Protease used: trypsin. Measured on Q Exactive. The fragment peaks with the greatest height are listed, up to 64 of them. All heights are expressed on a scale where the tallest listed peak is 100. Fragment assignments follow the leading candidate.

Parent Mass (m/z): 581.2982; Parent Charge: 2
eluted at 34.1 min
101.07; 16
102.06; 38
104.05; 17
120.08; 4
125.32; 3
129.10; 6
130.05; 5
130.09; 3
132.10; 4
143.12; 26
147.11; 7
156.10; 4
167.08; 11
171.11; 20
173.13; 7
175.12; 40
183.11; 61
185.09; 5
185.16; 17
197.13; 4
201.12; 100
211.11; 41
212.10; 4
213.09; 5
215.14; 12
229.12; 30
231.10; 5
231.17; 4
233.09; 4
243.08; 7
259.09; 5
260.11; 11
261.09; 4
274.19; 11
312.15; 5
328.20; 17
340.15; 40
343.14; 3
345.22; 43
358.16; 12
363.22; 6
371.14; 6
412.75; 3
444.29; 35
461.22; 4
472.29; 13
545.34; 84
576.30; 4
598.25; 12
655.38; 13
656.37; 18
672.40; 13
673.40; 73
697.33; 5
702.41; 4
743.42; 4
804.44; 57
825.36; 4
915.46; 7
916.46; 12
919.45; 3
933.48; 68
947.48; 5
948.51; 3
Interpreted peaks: {"imm(Q)": 101.07, "a(1)": 102.06, "imm(M)": 104.05, "internal-VA-CO": 143.12, "internal-VA": 171.11, "y(1)": 175.12, "a(2)": 201.12, "b(2)-H2O": 211.11, "b(2)": 229.12, "internal-EM-CO": 233.09, "internal-EM-H2O": 243.08, "internal-MQ": 260.11, "internal-EM": 261.09, "y(2)": 274.19, "y(3)-NH3": 328.20, "b(3)-H2O": 340.15, "y(3)": 345.22, "b(3)": 358.16, "y(4)": 444.29, "y(5)": 545.34, "y(6)-H2O": 655.38, "y(6)-NH3": 656.37, "y(6)": 673.40, "y(7)": 804.44, "y(8)-H2O": 915.46, "y(8)-NH3": 916.46, "y(8)": 933.48}
Candidate: EVEMQTVAVR
Posterior probability: 0.99
Mods: none
Theoretical neutral mass: 1160.5860 Da
Backbone bonds with an ion: 8 of 9
Observed mass: 1160.582 Da
Stretches of unproven order: E1-V2